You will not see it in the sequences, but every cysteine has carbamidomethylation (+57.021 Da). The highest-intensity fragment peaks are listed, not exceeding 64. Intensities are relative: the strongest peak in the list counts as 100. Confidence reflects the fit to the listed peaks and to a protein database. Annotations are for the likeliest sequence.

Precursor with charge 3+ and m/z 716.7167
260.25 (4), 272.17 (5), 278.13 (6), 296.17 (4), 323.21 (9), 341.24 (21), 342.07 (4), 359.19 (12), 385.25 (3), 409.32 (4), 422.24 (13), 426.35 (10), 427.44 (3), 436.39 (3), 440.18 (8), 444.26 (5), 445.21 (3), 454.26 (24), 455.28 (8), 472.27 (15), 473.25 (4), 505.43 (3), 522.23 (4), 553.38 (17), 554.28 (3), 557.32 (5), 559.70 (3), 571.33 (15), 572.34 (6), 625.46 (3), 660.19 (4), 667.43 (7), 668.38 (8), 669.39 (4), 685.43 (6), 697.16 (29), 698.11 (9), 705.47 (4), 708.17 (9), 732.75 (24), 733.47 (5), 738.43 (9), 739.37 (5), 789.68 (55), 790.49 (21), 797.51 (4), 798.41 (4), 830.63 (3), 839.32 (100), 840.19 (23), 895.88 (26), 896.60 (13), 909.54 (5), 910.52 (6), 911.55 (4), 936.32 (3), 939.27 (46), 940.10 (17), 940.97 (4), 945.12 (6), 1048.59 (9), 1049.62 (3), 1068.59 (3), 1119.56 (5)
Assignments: y2 +IK = 260.25, y8 = 909.54, y13++ = 697.16, y14++ +A = 732.75, y15++ +N = 789.68, y16++ +V = 839.32, y17++ +I = 895.88, y18++ +S = 939.27, b3 +TGL = 272.17, b4 +S = 359.19, b5 +I = 472.27, b6 +V = 571.33, b7 +N = 685.43, b10 +APG = 910.52, b19++ = 945.12, b4-H2O = 341.24, b5-H2O = 454.26, b6-H2O = 553.38, b7-H2O = 667.43, b7-NH3 = 668.38, b8-H2O = 738.43, b5-H2O iso1 = 455.28, b5 iso1 = 473.25, b6-H2O iso1 = 554.28, b6 iso1 = 572.34, b7-NH3 iso1 = 669.39, b10 iso1 = 911.55
Best match: TGLSIVNAPGTIDSGYRGEIK 0.90
PTMs: none
Molecular formula: C93H154N26O32
Intensity explained: 66%
Bonds covered: 9 of 20
Species: Cutibacterium granulosum
Precursor neutral mass: 2147.128 Da

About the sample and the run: Organism of origin: Cutibacterium granulosum DSM 20700. Digested with trypsin. Acquisition: CID on Orbitrap Fusion Lumos. MS2 resolution: low (0.5 m/z tolerance).